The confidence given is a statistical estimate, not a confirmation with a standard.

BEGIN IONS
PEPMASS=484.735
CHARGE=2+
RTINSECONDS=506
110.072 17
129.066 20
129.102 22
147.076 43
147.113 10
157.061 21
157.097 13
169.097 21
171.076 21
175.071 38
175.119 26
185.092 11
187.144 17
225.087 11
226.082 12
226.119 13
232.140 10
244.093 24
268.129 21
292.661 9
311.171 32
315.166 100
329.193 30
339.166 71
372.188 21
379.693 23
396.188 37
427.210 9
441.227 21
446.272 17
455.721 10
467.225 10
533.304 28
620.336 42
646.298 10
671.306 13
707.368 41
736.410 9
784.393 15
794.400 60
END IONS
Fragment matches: 175.119 y1 +R | 232.140 y2 +G | 446.272 y4 +TL | 533.304 y5 +S | 620.336 y6 +S | 707.368 y7 +S | 794.400 y8 +S | 175.071 b2 +SS | 157.061 b2-H2O | 244.093 b3-H2O | 147.076 a2
Peptide candidates: {"SSSSSSTLGR": "99%"}
Molecular formula: C36H65N13O18
Cleavages seen: 7 of 9
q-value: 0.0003
From protein: Amphiphysin (A0A0F7SMS8)
Position in protein: 384-393
Residues whose order the peaks leave open: T7-L8

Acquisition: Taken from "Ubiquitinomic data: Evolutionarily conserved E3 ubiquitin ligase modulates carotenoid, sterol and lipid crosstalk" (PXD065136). Taxon: Phaffia rhodozyma. Sample details: strain: CBS 6938; material: cells; time: 12 h culture; extract: K-ε-GG ubiquitin remnant peptide enrichment. The sample was digested using trypsin. Which instrument and fragmentation? Q Exactive HF-X and HCD.